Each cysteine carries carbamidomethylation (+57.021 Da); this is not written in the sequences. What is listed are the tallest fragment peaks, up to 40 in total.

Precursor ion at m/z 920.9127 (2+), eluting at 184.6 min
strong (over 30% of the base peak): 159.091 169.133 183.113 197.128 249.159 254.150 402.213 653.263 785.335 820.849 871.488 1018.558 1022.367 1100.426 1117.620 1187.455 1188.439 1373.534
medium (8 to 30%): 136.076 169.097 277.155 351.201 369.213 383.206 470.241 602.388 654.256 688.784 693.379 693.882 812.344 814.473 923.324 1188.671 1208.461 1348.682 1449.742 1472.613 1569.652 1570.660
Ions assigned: {"402.213": "y3 +HVF", "812.344": "y6 +SCY", "1100.426": "y8 +CQ", "1187.455": "y9 +S", "1373.534": "y10 +W", "1472.613": "y11 +V", "1569.652": "y12 +P", "785.335": "y12++", "820.849": "y13++ +A", "369.213": "b4", "183.113": "b2-H2O", "254.150": "b3-H2O", "351.201": "b4-H2O", "169.097": "int(AP)", "169.133": "int(PV-CO)", "197.128": "int(PV)", "383.206": "int(PVW)", "470.241": "int(PVWS)", "136.076": "Imm-Y", "159.091": "Imm-W", "1570.660": "y12 M+1"}
Sequence: VTAPVWSCQSCYHVF
ID confidence: secure
Modified residues: only the fixed ones | Elemental formula: C83H117N21O23S2 | Precursor mass error: +1.9 ppm | Matched intensity: 57% | Bond coverage: 8 of 14 | Order not fixed by the main ion series: V1-T2, C8-Q9, S10-Y12, H13-F15

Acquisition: Sample species: Homo sapiens. Recorded for this sample: material: peripheral blood mononuclear cell nuclear extract; treatment: none (nuclear proteome); extract: nuclear extract, FASP digest; method: label-free, SAX fractionation; fraction: SAX pH 6. Fragmented by HCD.